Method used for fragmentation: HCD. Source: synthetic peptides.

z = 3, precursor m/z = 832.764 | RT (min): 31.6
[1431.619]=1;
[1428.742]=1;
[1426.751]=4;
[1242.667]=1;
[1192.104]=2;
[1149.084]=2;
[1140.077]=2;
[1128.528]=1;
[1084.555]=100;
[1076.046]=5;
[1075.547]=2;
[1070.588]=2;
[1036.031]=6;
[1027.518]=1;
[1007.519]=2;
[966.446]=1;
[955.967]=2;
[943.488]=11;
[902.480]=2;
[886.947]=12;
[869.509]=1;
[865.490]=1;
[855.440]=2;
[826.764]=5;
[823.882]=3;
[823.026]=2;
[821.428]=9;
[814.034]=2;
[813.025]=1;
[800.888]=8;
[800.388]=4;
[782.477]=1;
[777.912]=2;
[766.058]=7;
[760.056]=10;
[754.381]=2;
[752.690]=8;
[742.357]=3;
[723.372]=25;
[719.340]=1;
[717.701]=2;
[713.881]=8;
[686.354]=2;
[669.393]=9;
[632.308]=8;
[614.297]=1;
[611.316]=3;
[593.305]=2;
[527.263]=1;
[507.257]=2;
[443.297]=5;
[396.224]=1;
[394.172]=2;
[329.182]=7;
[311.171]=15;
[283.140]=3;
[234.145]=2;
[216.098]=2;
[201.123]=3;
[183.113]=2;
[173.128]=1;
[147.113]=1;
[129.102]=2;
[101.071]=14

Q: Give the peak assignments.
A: 147.113 is y1 +K, 443.297 is y4 +PAK, 669.393 is y6 +PE, 782.477 is y7 +L, 869.509 is y8 +S, 1070.588 is y10 +SN, 1242.667 is y12 +TA, 1426.751 is y14 +PS, 713.881 is y14++, 777.912 is y15++ +Q, 821.428 is y16++ +S, 886.947 is y17++ +M, 943.488 is y18++ +L, 1007.519 is y19++ +Q, 1036.031 is y20++ +G, 1084.555 is y21++ +P, 723.372 is y21+++, 766.058 is y22+++ +Q, 1192.104 is y23++ +S, 201.123 is b2 +LS, 329.182 is b3 +Q, 611.316 is b6 +PGQ, 855.440 is b8 +LM, 129.102 is y1-H2O, 1027.518 is y20-NH3++, 1075.547 is y21-H2O++, 1076.046 is y21-NH3++, 1140.077 is y22-NH3++, 183.113 is b2-H2O, 311.171 is b3-H2O, 593.305 is b6-H2O, 173.128 is a2, 826.764 is precursor-H2O+++, 216.098 is internal SQ, 283.140 is internal QPG, 396.224 is internal PGQL, 527.263 is internal PGQLM, 614.297 is internal PGQLMS, 101.071 is immonium Q

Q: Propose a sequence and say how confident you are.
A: LSQPGQLMSQPSTASNSLPEPAKK - near certain